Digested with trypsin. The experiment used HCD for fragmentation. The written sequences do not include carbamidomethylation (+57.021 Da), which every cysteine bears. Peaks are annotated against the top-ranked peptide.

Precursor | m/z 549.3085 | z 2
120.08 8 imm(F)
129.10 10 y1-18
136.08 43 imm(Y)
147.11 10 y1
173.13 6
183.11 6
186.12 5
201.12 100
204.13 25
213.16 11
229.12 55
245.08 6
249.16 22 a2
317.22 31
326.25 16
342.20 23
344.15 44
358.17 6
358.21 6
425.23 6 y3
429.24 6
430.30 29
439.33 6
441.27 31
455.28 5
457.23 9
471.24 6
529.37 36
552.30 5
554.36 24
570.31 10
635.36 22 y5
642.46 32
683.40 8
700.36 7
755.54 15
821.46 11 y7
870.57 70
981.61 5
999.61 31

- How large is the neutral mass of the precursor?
  1096.602 Da, found by subtracting 1.00728 from the m/z and multiplying the difference by 2.

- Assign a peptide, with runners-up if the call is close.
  {"YLSVPLFMK": "very high"}
Looks chimeric with: VEDLIVLLGK (2+), giving 204.13 y2 | 229.12 b2 | 317.22 y3 | 344.15 b3 | 430.30 y4 | 457.23 b4 | 529.37 y5 | 570.31 b5 | 642.46 y6 | 755.54 y7 | 870.57 y8 | 999.61 y9